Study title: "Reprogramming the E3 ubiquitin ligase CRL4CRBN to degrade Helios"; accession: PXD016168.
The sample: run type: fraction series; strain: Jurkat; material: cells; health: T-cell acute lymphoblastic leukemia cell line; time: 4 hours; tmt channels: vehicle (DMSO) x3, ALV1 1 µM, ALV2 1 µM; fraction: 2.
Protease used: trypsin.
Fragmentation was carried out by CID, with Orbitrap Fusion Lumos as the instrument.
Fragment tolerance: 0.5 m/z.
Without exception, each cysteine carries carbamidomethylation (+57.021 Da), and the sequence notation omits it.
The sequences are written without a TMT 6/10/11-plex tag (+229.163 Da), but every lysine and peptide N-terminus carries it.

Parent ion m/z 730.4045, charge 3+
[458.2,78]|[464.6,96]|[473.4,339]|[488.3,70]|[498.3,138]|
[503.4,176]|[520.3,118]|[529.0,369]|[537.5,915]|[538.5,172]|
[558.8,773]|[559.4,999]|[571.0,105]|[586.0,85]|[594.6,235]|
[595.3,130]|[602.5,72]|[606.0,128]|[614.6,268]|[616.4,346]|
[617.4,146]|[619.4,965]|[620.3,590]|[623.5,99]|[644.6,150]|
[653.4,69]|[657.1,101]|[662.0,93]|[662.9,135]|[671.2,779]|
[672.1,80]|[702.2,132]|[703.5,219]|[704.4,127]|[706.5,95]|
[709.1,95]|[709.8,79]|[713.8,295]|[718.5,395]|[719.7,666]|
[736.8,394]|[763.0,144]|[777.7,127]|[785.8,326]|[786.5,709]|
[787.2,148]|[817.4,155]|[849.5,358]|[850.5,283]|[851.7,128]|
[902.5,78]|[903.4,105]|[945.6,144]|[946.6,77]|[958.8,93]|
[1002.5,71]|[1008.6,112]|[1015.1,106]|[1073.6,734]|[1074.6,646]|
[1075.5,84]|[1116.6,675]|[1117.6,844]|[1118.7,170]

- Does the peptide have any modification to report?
  Nope.

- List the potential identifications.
  SSVLSNQQPGLMVPFSLR
Confidence: very high

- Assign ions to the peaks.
  619.4 → y5+
671.2 → b11++
558.8 → y10++
1073.6 → b8+
1116.6 → y10+
718.5 → y6+
736.8 → b12++
849.5 → y7+
616.4 → b4+
785.8 → b13++
703.5 → b5+
503.4 → b3+
817.4 → b6+
617.4 → b4+ M+1
945.6 → b7+
704.4 → b5+ M+1
662.0 → b11-H2O++
586.0 → b9++
946.6 → b7+ M+1
602.5 → y5-NH3+
1002.5 → y9-NH3+

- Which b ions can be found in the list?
  b3, b4, b5, b6, b7, b8, b9, b11, b12 and b13.